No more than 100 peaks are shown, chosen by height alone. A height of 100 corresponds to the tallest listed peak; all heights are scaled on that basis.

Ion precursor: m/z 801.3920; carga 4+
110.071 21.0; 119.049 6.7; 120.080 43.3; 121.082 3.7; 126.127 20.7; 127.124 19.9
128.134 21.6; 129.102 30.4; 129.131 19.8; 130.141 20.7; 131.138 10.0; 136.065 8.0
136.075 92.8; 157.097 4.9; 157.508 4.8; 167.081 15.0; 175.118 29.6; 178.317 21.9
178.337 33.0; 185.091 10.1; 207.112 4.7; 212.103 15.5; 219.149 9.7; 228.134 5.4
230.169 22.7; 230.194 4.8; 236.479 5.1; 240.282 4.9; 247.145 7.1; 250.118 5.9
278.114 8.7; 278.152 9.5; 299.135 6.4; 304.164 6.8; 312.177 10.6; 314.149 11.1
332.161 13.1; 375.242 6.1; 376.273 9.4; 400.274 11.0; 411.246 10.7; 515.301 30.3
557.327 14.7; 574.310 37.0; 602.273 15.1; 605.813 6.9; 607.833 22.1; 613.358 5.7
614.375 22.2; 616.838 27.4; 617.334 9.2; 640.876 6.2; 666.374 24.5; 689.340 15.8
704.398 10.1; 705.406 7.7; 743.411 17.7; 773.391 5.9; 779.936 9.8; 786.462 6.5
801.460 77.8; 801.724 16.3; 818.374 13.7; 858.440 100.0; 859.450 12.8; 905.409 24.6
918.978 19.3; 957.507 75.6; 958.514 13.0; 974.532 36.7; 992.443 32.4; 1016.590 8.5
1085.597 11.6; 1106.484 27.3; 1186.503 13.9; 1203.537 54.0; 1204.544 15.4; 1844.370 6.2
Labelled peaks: [(110.071, "imm(H)"), (120.080, "imm(F)"), (121.082, "imm(F) 13C"), (126.127, "reporter ion"), (127.124, "reporter ion"), (128.134, "reporter ion"), (129.131, "reporter ion"), (130.141, "reporter ion"), (131.138, "reporter ion"), (136.075, "imm(Y)"), (175.118, "y1"), (212.103, "internal PN"), (219.149, "internal FV-CO"), (228.134, "internal IN"), (230.169, "cleaved tag"), (247.145, "internal FV"), (250.118, "internal NY-CO"), (278.114, "internal NY"), (299.135, "internal PNS"), (312.177, "y2"), (411.246, "y3"), (574.310, "y4"), (602.273, "y10++"), (607.833, "b9-H2O++"), (616.838, "b9++"), (617.334, "b9++ 13C"), (666.374, "b10++"), (689.340, "y5"), (779.936, "b12++"), (818.374, "y6"), (905.409, "y7"), (918.978, "b14++"), (992.443, "y8"), (1085.597, "b8"), (1106.484, "y9"), (1186.503, "y10-NH3"), (1203.537, "y10"), (1204.544, "y10 13C")]
Putative peptide: GLDVEDVK(tmt)FVINYDYPNSSEDYVHR, probability 0.99
Chemical formula: C141[13C]4H213N34[15N]O47
Calculated mass: 3201.5458 Da
Bond coverage: 15 of 24
Protein match: Probable ATP-dependent RNA helicase DDX17 (DDX17, Q92841)
Observed mass: 3201.539 Da
Order taken from the database: G1-K8, I11-N12, Y13-D14

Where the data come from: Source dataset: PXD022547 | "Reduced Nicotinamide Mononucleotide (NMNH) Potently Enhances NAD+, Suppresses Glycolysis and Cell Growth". The material is from Homo sapiens. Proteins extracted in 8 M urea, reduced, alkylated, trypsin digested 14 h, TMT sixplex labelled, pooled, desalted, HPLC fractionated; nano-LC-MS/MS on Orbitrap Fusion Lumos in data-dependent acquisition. The sample: material: cultured cells. enzyme=trypsin. Fragmentation by HCD; spectra measured on Orbitrap Fusion Lumos.